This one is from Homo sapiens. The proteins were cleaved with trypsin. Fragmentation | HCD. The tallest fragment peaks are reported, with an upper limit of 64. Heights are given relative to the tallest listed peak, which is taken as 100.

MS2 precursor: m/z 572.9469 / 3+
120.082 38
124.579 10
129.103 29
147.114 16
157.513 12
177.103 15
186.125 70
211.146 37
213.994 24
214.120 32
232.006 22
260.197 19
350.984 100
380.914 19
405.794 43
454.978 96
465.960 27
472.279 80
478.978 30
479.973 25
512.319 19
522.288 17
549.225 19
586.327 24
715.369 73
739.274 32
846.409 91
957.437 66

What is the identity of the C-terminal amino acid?
Lysine, symbol K.

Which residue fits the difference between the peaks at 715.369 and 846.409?
The step is 131.040; methionine (M) has residue mass 131.040 and matches it.

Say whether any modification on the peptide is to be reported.
Negative.

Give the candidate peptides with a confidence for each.
NVESIAEQMENPDLK (firm)

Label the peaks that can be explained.
m/z 129.103: y1-H2O
m/z 147.114: y1
m/z 186.125: a2
m/z 214.120: b2
m/z 260.197: y2
m/z 472.279: y4
m/z 586.327: y5
m/z 715.369: y6
m/z 846.409: y7
m/z 957.437: y8-NH3

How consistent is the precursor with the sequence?
Compared with the calculated m/z (572.9418), the error amounts to +8.9 ppm.

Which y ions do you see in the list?
y1, y2, y4, y5, y6 and y7.

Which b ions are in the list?
b2.